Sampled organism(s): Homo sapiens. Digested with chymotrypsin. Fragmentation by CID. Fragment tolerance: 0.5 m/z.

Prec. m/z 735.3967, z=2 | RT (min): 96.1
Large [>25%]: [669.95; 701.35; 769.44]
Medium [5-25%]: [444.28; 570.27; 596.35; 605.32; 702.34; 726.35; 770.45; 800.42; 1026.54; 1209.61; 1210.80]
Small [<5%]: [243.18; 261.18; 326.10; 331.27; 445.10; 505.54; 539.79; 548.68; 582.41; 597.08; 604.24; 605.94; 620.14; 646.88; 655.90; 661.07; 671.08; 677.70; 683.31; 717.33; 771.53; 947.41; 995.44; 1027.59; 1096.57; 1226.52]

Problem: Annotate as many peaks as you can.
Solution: 261.18 (y2 +EL); 701.35 (y6); 800.42 (y7 +V); 1026.54 (y9 +PE); 444.28 (b4); 769.44 (b7 +PEV); 995.44 (b9 +PE); 1096.57 (b10 +T); 548.68 (b10^2); 1209.61 (b11 +I); 605.32 (b11^2); 669.95 (b12^2 +E); 243.18 (y2-H2O); 683.31 (y6-H2O); 596.35 (b11-H2O^2); 726.35 (precursor-H2O^2); 445.10 (b4 13C); 702.34 (y6 13C); 770.45 (b7 13C); 1027.59 (y9 13C); 1210.80 (b11 13C)

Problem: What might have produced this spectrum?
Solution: SRSLPEVPETIEL
Reliability: confident, 99%

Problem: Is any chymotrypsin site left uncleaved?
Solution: None were missed.